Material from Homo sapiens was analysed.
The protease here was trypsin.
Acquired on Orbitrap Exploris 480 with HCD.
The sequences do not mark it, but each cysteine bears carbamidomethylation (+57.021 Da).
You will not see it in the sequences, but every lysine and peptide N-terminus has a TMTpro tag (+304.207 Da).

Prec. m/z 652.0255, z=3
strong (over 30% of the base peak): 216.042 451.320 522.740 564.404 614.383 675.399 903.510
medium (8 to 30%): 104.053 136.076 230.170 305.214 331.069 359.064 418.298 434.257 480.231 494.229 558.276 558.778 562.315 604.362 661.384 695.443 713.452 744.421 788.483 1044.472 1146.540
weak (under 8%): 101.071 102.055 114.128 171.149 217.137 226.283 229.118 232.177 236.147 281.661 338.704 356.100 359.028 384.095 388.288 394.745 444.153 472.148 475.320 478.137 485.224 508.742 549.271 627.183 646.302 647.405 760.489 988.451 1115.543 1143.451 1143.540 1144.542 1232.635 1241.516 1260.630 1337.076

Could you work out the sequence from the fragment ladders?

The precursor's neutral mass is 1953.055 Da, given m/z 652.0255 and charge 3+.

y ladder from the C-terminus, baseline water + proton = 19.018:
y1 451.320: +432.302 = K(+304.21)
y2 564.404: +113.084 = L/I
y3 695.443: +131.039 = M
The gap from the last y ion to the whole peptide (MH+) is 1258.62, which corresponds to a stretch that the mass alone does not identify

Reading from the N-terminal end, the b series starts at a proton (1.007):
b1 434.257: +433.250 = E with the terminal +304.21
b2 562.315: +128.058 = Q
b3 675.399: +113.084 = L/I
b4 788.483: +113.084 = L/I
b5 903.510: +115.027 = D
b6 1146.540: +243.030 = Y(+79.97)

b 1146.540 plus y 695.443 differs from the neutral mass plus two protons by 113.09 = L/I

The matched peptide reads EQLIDY(ph)LMLK and has a calculated mass of 1953.054 Da. The masses do not tell L from I, so that choice is not read from the ladders.

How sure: near certain, 99%
Annotated peaks:
451.320 → y_1
564.404 → y_2
695.443 → y_3
434.257 → b_1
562.315 → b_2
675.399 → b_3
788.483 → b_4
903.510 → b_5
1146.540 → b_6
647.405 → a_3
760.489 → a_4
472.148 → internal IDY(ph)
101.071 → imm(Q)
102.055 → imm(E)
104.053 → imm(M)
136.076 → imm(Y)
216.042 → imm(Y(ph))
305.214 → tag ion